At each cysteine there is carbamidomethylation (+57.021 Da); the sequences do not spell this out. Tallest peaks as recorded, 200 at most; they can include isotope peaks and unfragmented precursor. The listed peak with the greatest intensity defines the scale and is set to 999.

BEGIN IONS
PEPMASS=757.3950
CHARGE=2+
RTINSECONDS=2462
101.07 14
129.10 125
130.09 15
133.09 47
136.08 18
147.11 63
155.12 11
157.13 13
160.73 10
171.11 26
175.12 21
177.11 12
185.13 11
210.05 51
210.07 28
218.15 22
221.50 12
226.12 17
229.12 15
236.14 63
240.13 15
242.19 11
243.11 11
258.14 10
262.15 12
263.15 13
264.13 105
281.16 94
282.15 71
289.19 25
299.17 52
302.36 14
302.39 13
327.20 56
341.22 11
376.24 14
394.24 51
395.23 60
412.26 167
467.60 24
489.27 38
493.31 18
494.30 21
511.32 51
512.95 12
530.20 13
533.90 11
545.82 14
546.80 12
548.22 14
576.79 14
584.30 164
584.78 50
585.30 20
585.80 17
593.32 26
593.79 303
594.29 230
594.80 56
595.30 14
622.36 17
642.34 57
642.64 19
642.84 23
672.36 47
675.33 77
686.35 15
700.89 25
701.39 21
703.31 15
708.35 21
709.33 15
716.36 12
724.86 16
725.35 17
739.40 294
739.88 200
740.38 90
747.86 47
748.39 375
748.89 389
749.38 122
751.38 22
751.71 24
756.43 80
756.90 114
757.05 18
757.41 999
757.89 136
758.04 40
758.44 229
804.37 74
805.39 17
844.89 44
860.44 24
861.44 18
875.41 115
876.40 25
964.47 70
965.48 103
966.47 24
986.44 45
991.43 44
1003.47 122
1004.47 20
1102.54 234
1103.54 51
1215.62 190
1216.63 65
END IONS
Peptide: [Acetyl]-QKIVQAEGEAEAAK
Conf.: secure, 99%
Alternative assignments: none
PTMs: acetylation on the N-terminus; Molecular formula: C64H108N18O24; Calculated monoisotopic mass: 1512.7784 Da; Error: -1.9 ppm; Intensity explained: 39%; Source protein: Prohibitin-2 (PHB2, Q99623); Position in protein: 223-236; Taxon: Homo sapiens; Order not fixed by the main ion series: G8-E9, A10-E11
Peak labels: 748.89 precursor-NH3^2+, 748.39 precursor-H2O^2+, 1102.54 y11, 1215.62 y12, 412.26 b3, 129.10 y1-H2O, 749.38 precursor-NH3^2+ 13C, 1003.47 y10, 875.41 y9, 281.16 b2-H2O, 675.33 y7, 804.37 y8, 282.15 b2-NH3, 1216.63 y12 13C, 147.11 y1, 395.23 b3-NH3, 299.17 b2, 394.24 b3-H2O, 1103.54 y11 13C, 511.32 b4, 672.36 y13^2+, 986.44 y10-NH3, 489.27 y5, 289.19 y3, 876.40 y9 13C, 218.15 y2, 494.30 b4-NH3, 1004.47 y10 13C, 493.31 b4-H2O, 622.36 b5-NH3, 130.09 y1-NH3, 101.07 imm Q, 242.19 int KI, 341.22 int IVQ

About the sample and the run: Derived from Homo sapiens. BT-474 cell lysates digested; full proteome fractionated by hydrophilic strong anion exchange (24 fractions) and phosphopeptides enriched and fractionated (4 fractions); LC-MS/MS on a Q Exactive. Conditions of this sample: material: cultured breast cancer cells. The sample was digested using trypsin. Fragmentation by HCD.